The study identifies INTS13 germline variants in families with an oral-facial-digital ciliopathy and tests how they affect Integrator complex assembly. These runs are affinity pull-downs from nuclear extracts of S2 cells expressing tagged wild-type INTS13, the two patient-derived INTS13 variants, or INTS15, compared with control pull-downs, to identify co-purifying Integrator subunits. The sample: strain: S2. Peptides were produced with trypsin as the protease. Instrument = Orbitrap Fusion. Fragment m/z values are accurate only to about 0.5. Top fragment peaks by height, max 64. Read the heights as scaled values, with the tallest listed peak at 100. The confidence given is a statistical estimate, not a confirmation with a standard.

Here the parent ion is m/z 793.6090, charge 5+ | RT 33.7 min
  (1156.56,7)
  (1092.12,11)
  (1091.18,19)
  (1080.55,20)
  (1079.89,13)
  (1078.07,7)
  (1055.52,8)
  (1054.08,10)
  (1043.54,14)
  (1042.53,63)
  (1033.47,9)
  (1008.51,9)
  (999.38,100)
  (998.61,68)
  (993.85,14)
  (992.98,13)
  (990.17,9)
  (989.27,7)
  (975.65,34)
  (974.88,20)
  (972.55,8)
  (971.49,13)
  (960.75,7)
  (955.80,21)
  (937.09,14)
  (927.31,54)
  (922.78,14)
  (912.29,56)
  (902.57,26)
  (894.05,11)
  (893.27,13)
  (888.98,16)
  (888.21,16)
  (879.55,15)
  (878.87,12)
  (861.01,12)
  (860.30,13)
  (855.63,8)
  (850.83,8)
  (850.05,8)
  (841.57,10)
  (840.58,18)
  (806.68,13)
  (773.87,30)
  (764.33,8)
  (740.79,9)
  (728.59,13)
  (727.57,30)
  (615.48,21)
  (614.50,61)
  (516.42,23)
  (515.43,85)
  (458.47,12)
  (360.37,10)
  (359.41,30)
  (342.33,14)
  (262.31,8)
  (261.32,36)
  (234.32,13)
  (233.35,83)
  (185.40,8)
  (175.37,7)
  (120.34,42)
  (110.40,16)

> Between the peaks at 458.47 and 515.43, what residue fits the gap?
The residue mass of glycine (G) is 57.02, which matches the gap of 56.96.

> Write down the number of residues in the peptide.
The peptide has 36 residues.

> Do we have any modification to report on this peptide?
None to report.

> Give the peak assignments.
175.37 -> y1, 262.31 -> y2, 359.41 -> y3, 458.47 -> y4, 515.43 -> y5, 614.50 -> y6, 727.57 -> y7, 840.58 -> y8, 1008.51 -> y27 3+, 261.32 -> b2, 1055.52 -> b10, 999.38 -> b18 2+, 937.09 -> b25 3+, 990.17 -> b18-H2O 2+, 233.35 -> a2, 342.33 -> b3-H2O or y3-NH3, 1042.53 -> b28 3+ or y10, 1054.08 -> y28 3+ or b19-H2O 2+, 120.34 -> Imm-F, 516.42 -> y5 13C, 615.48 -> y6 13C, 728.59 -> y7 13C, 841.57 -> y8 13C

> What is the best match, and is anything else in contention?
FIVSDTAAHIVNTWRPSTQNMAHVMNAMLIVGVPSR
Chance of being right: 99%